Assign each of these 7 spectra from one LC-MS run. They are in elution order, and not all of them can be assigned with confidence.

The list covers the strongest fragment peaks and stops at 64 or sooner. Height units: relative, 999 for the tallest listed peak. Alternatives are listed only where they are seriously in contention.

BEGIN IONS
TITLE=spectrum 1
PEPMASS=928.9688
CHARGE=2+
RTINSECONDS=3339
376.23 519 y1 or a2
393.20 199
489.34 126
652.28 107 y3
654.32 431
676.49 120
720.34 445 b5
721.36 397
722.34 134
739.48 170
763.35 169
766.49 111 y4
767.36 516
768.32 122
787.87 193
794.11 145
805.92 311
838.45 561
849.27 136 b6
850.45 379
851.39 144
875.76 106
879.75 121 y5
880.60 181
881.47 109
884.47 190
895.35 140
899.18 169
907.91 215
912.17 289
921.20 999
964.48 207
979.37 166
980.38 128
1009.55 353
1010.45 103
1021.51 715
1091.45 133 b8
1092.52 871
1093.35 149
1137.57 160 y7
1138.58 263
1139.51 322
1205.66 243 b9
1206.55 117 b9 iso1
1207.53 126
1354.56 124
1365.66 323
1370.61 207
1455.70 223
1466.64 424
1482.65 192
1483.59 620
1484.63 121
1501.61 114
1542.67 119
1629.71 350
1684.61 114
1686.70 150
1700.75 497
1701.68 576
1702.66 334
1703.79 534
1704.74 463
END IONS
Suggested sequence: [+229.1629]-SSSNDEELNFEK[+229.1629] (confidence 0.80)
Observed mass: 1855.923 Da

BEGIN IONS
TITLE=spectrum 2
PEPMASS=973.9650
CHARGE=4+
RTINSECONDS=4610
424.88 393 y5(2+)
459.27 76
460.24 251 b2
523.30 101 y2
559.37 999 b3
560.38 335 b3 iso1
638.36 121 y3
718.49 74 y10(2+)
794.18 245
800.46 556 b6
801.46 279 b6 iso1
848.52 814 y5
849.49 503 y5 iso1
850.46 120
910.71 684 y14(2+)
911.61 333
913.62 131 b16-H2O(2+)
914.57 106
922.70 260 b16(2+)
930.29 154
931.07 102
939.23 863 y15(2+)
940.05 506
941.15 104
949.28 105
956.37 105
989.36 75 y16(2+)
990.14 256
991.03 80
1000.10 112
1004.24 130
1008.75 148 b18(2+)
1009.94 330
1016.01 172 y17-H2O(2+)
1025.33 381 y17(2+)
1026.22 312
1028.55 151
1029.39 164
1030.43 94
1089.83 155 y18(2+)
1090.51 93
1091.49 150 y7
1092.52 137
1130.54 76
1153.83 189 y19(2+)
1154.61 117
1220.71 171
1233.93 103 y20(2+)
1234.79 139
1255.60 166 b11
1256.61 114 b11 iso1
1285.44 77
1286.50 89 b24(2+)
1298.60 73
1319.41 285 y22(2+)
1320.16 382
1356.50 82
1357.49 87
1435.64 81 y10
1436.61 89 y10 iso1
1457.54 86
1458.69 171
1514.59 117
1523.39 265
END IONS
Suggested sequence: [+229.1629]-TEVPGSPAGTEGNC[+57.0215]QEATGPSTVDTQNEPLDM[+15.9949]K[+229.1629] as its M+1 isotope (confidence 0.80); else [+229.1629]-TEVPGSPAGTEGNC[+57.0215]QEATGPSTVDTQN[+0.9840]EPLDM[+15.9949]K[+229.1629] (confidence 0.10)
Observed mass: 3891.831 Da (M+1 peak)

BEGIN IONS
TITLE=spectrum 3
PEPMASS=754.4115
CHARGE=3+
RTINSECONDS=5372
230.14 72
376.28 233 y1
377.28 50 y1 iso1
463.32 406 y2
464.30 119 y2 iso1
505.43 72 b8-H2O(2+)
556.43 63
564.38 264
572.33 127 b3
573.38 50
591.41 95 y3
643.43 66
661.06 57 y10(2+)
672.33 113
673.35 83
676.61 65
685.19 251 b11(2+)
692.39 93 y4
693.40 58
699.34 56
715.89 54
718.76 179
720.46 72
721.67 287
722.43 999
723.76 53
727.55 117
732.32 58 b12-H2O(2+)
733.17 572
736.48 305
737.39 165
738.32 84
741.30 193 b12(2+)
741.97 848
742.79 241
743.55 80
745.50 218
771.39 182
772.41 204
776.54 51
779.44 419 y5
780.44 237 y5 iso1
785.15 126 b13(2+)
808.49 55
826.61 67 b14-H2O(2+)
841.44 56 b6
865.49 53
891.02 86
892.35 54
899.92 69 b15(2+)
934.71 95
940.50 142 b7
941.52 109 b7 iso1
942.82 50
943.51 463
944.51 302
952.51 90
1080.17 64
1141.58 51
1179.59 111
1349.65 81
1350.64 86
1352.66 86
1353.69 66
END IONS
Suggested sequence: [+229.1629]-EVNPGDVSLNNISTQSK[+229.1629] as its M+1 isotope (confidence 0.70); else [+229.1629]-EVNPGDVSLN[+0.9840]NISTQSK[+229.1629] (confidence 0.10); else [+229.1629]-EVNPGDVSLNN[+0.9840]ISTQSK[+229.1629] (confidence 0.05)
Observed mass: 2260.213 Da (M+1 peak)

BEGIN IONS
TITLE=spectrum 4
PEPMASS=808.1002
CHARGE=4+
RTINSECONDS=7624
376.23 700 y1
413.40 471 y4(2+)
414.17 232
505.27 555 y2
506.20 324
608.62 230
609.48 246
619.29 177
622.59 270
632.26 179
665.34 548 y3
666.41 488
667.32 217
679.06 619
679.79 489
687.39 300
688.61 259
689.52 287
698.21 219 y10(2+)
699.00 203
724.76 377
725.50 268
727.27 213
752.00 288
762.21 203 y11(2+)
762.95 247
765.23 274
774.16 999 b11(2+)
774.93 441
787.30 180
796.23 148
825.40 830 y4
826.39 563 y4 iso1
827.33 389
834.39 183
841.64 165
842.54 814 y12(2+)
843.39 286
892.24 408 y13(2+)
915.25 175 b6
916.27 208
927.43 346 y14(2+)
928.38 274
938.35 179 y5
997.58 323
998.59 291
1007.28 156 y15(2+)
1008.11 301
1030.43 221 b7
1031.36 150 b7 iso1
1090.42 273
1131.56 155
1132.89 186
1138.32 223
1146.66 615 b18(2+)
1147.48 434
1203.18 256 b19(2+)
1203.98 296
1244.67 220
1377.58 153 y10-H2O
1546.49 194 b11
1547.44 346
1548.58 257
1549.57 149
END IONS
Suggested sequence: [+229.1629]-DDDPNEDWC[+57.0215]AVC[+57.0215]QN[+0.9840]GGDLLC[+57.0215]C[+57.0215]EK[+229.1629] (confidence 0.45); else [+229.1629]-DDDPNEDWC[+57.0215]AVC[+57.0215]QNGGDLLC[+57.0215]C[+57.0215]EK[+229.1629] as its M+1 isotope (confidence 0.30); else [+229.1629]-DDDPN[+0.9840]EDWC[+57.0215]AVC[+57.0215]QNGGDLLC[+57.0215]C[+57.0215]EK[+229.1629] (confidence 0.10)
Observed mass: 3228.372 Da

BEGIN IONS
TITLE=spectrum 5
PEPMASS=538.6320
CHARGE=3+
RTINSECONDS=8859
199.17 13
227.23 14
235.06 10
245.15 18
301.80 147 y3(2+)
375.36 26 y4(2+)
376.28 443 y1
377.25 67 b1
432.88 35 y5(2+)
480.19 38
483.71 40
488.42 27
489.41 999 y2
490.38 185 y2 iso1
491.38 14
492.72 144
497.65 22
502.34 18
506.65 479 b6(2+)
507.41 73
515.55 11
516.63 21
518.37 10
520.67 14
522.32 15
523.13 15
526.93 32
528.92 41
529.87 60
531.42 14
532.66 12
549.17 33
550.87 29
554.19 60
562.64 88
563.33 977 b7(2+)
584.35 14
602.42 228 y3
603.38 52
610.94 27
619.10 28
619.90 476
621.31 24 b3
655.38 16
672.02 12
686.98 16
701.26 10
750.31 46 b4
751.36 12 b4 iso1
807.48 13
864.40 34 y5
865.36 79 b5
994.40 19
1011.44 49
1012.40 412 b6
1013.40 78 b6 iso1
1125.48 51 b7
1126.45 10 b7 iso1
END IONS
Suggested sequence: [+229.1629]-FEDEN[+0.9840]FILK[+229.1629] (confidence 0.98)
Bonds covered: 7 of 8 | Observed mass: 1612.874 Da

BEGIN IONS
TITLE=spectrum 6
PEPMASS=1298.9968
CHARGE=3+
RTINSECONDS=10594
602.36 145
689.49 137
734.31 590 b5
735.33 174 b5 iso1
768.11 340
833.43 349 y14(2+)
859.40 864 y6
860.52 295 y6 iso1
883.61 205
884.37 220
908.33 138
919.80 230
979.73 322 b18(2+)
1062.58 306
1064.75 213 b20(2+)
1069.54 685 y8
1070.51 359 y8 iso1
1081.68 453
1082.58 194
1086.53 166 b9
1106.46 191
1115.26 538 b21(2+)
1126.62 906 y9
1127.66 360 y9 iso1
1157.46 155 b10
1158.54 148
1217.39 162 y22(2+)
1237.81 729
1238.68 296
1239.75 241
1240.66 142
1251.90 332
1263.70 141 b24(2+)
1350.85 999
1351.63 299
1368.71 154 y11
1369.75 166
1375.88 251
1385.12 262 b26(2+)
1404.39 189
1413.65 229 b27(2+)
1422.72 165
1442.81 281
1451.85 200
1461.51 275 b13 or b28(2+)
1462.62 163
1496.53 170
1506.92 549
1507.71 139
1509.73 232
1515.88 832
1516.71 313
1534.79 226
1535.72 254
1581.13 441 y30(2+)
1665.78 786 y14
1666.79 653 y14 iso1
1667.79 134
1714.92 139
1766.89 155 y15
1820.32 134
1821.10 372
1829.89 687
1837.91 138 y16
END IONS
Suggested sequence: [+229.1629]-C[+57.0215]GEASPPSAAC[+57.0215]GSPASQLVATPSLELGPIPAGEEK[+229.1629] as its M+1 isotope (confidence 0.90)
Bonds covered: 12 of 34 | Observed mass: 3893.969 Da (M+1 peak)

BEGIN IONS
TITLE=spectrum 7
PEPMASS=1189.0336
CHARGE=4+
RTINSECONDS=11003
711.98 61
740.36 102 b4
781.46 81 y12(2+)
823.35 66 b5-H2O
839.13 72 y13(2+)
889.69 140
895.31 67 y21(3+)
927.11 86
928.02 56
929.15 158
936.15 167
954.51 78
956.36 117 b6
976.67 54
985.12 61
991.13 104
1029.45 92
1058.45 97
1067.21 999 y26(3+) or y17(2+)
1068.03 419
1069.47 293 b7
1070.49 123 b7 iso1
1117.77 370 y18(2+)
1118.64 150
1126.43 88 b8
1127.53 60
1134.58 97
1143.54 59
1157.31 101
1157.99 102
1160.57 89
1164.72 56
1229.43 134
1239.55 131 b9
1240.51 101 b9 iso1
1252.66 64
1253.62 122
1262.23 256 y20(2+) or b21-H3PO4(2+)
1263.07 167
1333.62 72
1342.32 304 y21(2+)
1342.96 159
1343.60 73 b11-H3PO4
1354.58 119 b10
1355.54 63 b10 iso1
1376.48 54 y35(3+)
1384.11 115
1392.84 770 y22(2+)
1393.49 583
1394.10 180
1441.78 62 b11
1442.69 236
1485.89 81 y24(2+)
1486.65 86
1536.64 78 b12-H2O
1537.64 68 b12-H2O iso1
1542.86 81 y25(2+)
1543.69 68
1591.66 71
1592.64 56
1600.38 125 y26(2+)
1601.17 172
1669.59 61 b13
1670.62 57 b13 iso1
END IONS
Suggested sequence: [+229.1629]-S[+79.9663]TELTDLGLDSLDNSVTC[+57.0215]EC[+57.0215]TPEETDSSENNLHADFAK[+229.1629] (confidence 0.45); else [+229.1629]-ST[+79.9663]ELTDLGLDSLDNSVTC[+57.0215]EC[+57.0215]TPEETDSSENNLHADFAK[+229.1629] (confidence 0.40); else [+229.1629]-STELT[+79.9663]DLGLDSLDNSVTC[+57.0215]EC[+57.0215]TPEETDSSENNLHADFAK[+229.1629] (confidence 0.05)
Observed mass: 4752.105 Da

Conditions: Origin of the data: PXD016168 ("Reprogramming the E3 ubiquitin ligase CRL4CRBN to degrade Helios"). Sample species: Homo sapiens. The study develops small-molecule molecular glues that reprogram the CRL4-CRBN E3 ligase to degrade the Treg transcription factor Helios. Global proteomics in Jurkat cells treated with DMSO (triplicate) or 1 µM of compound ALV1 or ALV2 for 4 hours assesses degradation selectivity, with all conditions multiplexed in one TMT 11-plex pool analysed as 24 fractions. Experimental condition: run type: fraction series; strain: Jurkat; material: cells; health: T-cell acute lymphoblastic leukemia cell line; time: 4 hours; tmt channels: vehicle (DMSO) x3, ALV1 1 µM, ALV2 1 µM; fraction: 4. Proteins were proteolysed with trypsin. The spectra come from Orbitrap Fusion Lumos, and fragmentation was by CID. Expect fragment mass errors of up to 0.5 m/z.